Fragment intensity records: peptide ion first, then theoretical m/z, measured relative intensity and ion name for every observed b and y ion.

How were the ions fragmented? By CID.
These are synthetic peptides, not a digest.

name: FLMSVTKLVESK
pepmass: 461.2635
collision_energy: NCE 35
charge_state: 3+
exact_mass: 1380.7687
ms2:
  561.315: 999  # y10(2+)
  617.857: 252  # y11(2+)
  261.160: 187  # b2
  234.145: 165  # y2
  495.795: 99  # y9(2+)
  575.340: 44  # y5
  452.279: 33  # y8(2+)
  363.187: 22  # y3
  392.200: 11  # b3
  402.745: 11  # y7(2+)
  574.823: 11  # b10(2+)

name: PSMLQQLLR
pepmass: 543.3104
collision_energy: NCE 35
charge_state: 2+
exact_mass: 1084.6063
ms2:
  657.404: 999  # y5
  901.529: 759  # y7
  770.488: 739  # y6
  529.346: 500  # y4
  988.561: 490  # y8
  401.287: 420  # y3
  288.203: 260  # y2
  316.133: 250  # b3
  429.217: 210  # b4
  911.502: 170  # b8
  185.092: 150  # b2
  798.418: 130  # b7
  175.119: 110  # y1
  557.275: 100  # b5
  685.334: 90  # b6
  451.268: 70  # y7(2+)
  494.784: 50  # y8(2+)
  385.748: 10  # y6(2+)

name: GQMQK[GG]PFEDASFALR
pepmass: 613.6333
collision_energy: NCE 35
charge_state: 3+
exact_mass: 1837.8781
ms2:
  576.788: 999  # y10(2+)
  827.406: 792  # y13(2+)
  593.341: 620  # y5
  761.886: 436  # y12(2+)
  687.324: 402  # b5
  506.309: 379  # y4
  779.405: 333  # y7
  697.857: 310  # y11(2+)
  588.261: 287  # b9(2+)
  530.748: 230  # b8(2+)
  359.240: 172  # y3
  664.378: 149  # y6
  623.780: 126  # b10(2+)
  445.186: 115  # b4
  740.830: 115  # b12(2+)
  667.296: 103  # b11(2+)
  776.348: 103  # b13(2+)
  528.261: 80  # y9(2+)
  908.447: 80  # y8
  186.087: 69  # b2
  288.203: 69  # y2
  832.891: 69  # b14(2+)
  317.128: 57  # b3
  891.436: 57  # y14(2+)
  466.226: 46  # b7(2+)
  931.445: 46  # b7
  454.727: 34  # y8(2+)
  784.377: 34  # b6
  1152.568: 34  # y10
  297.174: 23  # y5(2+)
  332.692: 23  # y6(2+)
  390.206: 23  # y7(2+)
  392.692: 23  # b6(2+)
  1055.516: 23  # y9
  1060.488: 23  # b8
  175.119: 11  # y1
  253.658: 11  # y4(2+)
  344.166: 11  # b5(2+)

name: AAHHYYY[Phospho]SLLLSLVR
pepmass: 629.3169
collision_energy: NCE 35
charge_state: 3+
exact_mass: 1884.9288
ms2:
  650.282: 999  # b10(2+)
  587.388: 959  # y5
  706.824: 849  # b11(2+)
  474.303: 789  # y4
  593.740: 719  # b9(2+)
  493.681: 380  # b7(2+)
  700.472: 360  # y6
  750.340: 330  # b12(2+)
  387.271: 300  # y3
  580.263: 290  # b5
  537.197: 270  # b8(2+)
  856.416: 250  # b14(2+)
  572.312: 210  # y9(2+)
  813.556: 200  # y7
  274.187: 120  # y2
  900.588: 100  # y8
  806.882: 80  # b13(2+)
  1186.472: 50  # b9
  350.739: 40  # y6(2+)
  735.376: 40  # y11(2+)
  986.356: 40  # b7
  407.281: 30  # y7(2+)
  290.635: 20  # b5(2+)
  907.953: 20  # y14(2+)
  1073.388: 20  # b8
  1143.617: 20  # y9
  1299.556: 20  # b10
  450.797: 10  # y8(2+)
  743.326: 10  # b6
  803.905: 10  # y12(2+)

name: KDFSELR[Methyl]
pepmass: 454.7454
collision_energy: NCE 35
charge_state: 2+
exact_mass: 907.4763
ms2:
  780.389: 999  # y6
  665.362: 500  # y5
  302.219: 430  # y2
  518.293: 170  # y4
  607.272: 170  # b5
  244.129: 60  # b2
  189.135: 50  # y1
  431.261: 50  # y3
  391.198: 40  # b3
  720.356: 20  # b6